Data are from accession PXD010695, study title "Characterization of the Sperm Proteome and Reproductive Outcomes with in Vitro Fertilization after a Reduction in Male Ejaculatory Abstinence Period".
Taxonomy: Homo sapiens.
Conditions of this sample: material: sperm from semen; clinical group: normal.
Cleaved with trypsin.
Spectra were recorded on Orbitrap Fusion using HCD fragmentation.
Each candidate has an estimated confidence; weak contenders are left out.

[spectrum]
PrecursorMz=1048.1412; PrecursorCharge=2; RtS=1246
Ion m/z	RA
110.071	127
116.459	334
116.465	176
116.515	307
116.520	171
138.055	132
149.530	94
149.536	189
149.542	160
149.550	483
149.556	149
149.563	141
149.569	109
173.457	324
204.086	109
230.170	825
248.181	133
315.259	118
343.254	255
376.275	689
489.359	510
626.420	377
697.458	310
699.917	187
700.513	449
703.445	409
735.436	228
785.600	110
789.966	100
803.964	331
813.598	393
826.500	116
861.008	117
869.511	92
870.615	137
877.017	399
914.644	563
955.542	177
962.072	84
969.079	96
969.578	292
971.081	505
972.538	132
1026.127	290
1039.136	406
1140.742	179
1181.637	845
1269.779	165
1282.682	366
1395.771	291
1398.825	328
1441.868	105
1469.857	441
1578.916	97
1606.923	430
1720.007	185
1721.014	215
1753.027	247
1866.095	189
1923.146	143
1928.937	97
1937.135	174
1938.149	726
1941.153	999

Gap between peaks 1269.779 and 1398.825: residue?
The distance between the peaks is 129.046, which fits the residue mass of glutamate (E), 129.043.

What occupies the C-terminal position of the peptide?
Lysine (K)

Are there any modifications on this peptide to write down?
Yes, it has a TMT 6/10/11-plex tag on the N-terminus, a TMT 6/10/11-plex tag on K2 and a TMT 6/10/11-plex tag on K12.

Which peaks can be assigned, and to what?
{"immonium H": 110.071, "whole tag": 230.170, "a1": 315.259, "b1": 343.254, "y1": 376.275, "y2": 489.359, "y3": 626.420, "y4": 697.458, "b8^2+": 699.917, "b2": 700.513, "b9^2+": 735.436, "a3": 785.600, "b10^2+": 803.964, "b3": 813.598, "y5": 826.500, "y11^2+": 877.017, "b4": 914.644, "y6": 955.542, "parent-18^2+": 1039.136, "b6": 1140.742, "y8": 1181.637, "b7": 1269.779, "y9": 1282.682, "y10": 1395.771, "b8": 1398.825, "a9": 1441.868, "b9": 1469.857, "b10": 1606.923, "b11": 1720.007, "b11 isotope": 1721.014, "y11": 1753.027}

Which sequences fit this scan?
(tmt)-IK(tmt)LTPEEEAHLK(tmt) (prob. 0.99)

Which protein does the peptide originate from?
L-lactate dehydrogenase A-like 6B (LDHAL6B, Q9BYZ2), residues 355 to 366.

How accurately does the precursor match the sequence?
The error is +1.0 ppm relative to the theoretical m/z of 1048.1401.

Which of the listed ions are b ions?
b1, b2, b3, b4, b6, b7, b8, b9, b10 and b11.

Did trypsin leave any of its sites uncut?
1 found, after K2.